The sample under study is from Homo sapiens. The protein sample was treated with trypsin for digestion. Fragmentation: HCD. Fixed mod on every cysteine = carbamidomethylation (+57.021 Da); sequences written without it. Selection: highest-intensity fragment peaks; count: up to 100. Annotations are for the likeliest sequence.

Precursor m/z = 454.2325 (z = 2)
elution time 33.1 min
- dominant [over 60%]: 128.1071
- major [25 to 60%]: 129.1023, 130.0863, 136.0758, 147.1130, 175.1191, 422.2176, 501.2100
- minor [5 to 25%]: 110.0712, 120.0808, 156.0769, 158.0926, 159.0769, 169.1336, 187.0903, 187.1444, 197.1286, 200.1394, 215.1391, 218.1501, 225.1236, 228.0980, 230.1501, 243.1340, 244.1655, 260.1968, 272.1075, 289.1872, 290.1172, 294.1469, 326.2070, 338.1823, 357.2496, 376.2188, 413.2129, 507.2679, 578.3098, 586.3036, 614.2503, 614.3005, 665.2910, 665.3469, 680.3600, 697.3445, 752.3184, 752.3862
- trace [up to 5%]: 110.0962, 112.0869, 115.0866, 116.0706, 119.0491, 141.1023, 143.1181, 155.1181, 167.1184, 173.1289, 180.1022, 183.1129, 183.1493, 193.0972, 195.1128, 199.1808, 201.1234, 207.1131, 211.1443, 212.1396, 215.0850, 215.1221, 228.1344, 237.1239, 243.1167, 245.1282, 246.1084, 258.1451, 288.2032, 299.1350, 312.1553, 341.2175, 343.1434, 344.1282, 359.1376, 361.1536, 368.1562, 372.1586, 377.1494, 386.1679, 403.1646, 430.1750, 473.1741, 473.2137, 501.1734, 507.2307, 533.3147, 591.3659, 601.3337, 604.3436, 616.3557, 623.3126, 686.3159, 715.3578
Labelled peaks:
* 147.1130 = y1
* 218.1501 = y2
* 289.1872 = y3
* 376.2188 = y4
* 243.1340 = b2
* 129.1023 = y1-H2O
* 130.0863 = y1-NH3
* 200.1394 = y2-H2O
* 201.1234 = y2-NH3
* 180.1022 = y4-NH3^2+
* 245.1282 = y5-H2O^2+
* 225.1236 = b2-H2O
* 312.1553 = b3-H2O
* 128.1071 = a1
* 215.1391 = a2
* 228.0980 = internal-SSA-H2O
* 246.1084 = internal-SSA
* 272.1075 = internal-SAM-H2O
* 290.1172 = internal-SAM
* 361.1536 = internal-AMSA
* 377.1494 = internal-SSAM
Proposed peptides:
- (+42.01)-LSSAMSAAK (0.99)
Molecular formula: C37H66N10O14S | Monoisotopic mass: 906.4481 Da | Explained intensity: 40% | Protein: Malate dehydrogenase, cytoplasmic (MDH1, P40925) | Observed mass: 906.450 Da | Residues the ladder does not order: L1-S2, S3-M5